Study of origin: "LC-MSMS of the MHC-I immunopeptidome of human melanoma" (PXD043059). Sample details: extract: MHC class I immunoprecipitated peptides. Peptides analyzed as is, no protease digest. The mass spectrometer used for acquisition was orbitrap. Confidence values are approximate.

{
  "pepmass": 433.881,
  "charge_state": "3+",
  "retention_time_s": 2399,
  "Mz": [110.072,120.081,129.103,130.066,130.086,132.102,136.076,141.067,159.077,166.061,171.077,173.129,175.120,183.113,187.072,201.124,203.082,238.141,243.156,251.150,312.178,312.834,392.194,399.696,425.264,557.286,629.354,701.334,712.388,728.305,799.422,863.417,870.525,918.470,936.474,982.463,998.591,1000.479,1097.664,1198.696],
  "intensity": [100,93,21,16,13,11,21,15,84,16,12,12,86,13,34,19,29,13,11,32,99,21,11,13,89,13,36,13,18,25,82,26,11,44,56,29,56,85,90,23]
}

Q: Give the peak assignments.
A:
  110.072 imm. H
  312.178 y2
  120.081 imm. F
  425.264 y3
  175.120 y1
  1000.479 y8
  159.077 a2
  799.422 y7-CH4SO
  629.354 y5
  187.072 b2
  251.150 internal-IH
  982.463 y8-H2O
  863.417 y7
  728.305 b7
  712.388 y6-CH4SO
  557.286 y9 2+

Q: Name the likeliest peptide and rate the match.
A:
1) DAIHSM(ox)GFIHR 99%